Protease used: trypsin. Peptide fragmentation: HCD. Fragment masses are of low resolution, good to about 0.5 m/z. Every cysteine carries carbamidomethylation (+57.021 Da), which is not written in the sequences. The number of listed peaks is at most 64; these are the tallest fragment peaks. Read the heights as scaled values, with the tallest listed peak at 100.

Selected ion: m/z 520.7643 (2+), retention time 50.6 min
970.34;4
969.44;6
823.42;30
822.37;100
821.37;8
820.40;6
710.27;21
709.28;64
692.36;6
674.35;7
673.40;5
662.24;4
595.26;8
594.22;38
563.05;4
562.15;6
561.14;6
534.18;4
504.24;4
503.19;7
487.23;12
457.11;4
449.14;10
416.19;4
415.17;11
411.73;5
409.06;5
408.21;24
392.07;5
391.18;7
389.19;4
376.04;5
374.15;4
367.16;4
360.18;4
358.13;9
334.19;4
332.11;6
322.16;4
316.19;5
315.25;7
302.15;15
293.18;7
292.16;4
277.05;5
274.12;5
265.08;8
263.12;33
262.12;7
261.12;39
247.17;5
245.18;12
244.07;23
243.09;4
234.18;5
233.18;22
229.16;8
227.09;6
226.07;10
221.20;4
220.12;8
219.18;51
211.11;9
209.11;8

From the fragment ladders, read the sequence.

Precursor (2+) at m/z 520.7643: neutral mass 1039.514 Da.

The y ions, taken from the C-terminus, build up from water plus a proton (19.018):
y2 261.12: +242.10 = a gap, perhaps E + L/I, or K/Q + N
y3 408.21: +147.09 = F
y4 594.22: +186.01 = W
y5 709.28: +115.06 = D
y6 822.37: +113.09 = L/I
y7 969.44: +147.07 = F
Last y ion to MH+: 71.08 = A

b series read N-terminus first; origin at a proton (1.007):
b2 219.18: +218.17 = a gap, perhaps A + F, or A + M(+15.99), or M + S
b3 332.11: +112.93 = L/I

From these steps alone: AFLDWF[gap 242.10]. I and L are not distinguished.

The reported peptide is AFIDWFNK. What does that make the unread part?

242.10: NK, 242.138 by calculation
The whole peptide comes to 1039.513 Da, against 1039.514 measured.

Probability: 0.99
Matched peaks:
b2	219.18
y2-H2O	243.09
y2-NH3	244.07
y2	261.12
b3	332.11
y3-NH3	391.18
y3	408.21
y3 M+1	409.06
y6^2+	411.73
y4	594.22
y4 M+1	595.26
y5-NH3	692.36
y5	709.28
y5 M+1	710.27
y6	822.37
y6 M+1	823.42
y7	969.44
y7 M+1	970.34